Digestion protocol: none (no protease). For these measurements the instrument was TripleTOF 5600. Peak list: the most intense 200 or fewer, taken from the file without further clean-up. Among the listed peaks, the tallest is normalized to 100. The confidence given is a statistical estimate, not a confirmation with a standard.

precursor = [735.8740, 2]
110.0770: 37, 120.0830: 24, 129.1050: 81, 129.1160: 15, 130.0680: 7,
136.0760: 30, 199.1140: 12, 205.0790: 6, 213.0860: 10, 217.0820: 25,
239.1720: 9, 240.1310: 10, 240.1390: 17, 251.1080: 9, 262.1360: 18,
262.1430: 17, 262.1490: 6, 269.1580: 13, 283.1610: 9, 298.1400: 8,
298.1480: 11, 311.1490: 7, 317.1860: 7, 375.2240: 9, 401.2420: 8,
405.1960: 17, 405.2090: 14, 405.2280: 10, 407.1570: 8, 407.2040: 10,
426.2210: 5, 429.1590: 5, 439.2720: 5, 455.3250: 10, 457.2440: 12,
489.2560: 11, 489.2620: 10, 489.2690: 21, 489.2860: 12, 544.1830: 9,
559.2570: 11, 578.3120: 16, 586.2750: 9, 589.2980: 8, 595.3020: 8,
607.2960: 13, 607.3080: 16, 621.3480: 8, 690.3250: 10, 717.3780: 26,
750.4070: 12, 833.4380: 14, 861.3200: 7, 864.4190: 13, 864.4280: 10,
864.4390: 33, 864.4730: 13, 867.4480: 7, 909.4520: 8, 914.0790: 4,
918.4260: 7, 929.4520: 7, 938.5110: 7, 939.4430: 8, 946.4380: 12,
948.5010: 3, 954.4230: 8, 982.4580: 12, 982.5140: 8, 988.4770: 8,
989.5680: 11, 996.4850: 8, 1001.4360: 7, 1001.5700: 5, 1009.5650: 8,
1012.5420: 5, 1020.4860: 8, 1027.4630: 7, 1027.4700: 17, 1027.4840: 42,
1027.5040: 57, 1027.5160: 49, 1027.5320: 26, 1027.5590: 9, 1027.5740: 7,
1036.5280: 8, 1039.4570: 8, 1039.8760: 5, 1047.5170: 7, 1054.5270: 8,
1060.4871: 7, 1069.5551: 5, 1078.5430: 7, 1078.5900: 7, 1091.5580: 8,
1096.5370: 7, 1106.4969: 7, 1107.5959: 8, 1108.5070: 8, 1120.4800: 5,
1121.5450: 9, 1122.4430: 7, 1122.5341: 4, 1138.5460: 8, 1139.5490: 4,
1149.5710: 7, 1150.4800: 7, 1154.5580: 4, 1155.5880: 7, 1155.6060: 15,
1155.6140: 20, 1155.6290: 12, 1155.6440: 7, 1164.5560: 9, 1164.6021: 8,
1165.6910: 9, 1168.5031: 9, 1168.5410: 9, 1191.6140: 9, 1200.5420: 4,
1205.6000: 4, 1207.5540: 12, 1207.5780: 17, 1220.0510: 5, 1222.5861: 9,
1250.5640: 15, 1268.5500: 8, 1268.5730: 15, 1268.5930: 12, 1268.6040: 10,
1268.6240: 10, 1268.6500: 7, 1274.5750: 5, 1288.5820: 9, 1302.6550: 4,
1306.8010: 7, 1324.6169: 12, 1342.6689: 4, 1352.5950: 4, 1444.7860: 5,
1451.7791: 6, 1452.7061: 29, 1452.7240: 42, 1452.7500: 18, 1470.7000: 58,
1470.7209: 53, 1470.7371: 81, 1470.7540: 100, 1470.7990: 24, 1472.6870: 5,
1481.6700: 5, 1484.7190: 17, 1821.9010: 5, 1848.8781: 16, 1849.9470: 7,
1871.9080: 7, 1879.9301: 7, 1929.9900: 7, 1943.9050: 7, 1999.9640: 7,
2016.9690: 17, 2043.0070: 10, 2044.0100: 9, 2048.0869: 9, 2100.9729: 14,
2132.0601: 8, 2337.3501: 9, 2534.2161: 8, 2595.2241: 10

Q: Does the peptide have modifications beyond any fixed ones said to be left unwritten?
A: Modifications to report: none.

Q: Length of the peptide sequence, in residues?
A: Number of residues: 12.

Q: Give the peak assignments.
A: 262.1430 [y2], 375.2240 [y3], 489.2690 [y4], 717.3780 [y6], 864.4390 [y7], 1027.5040 [y8], 1155.6060 [y9], 578.3120 [y9(2+)], 217.0820 [b2], 607.3080 [b5], 867.4480 [b7], 1096.5370 [b9], 1324.6169 [b11], 586.2750 [y5-18], 298.1400 [b3-18], 589.2980 [b5-18], 1191.6140 [b10-18], 1470.7540 [prec], 120.0830 [immonium F], 136.0760 [immonium Y]

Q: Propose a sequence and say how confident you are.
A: ESVKYFLDNLDK (prob. 0.99)

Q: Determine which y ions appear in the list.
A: y2, y3, y4, y6, y7, y8 and y9.

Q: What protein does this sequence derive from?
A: Guanine nucleotide-binding protein subunit alpha-13 (GNA13, Q14344), residues 172 to 183.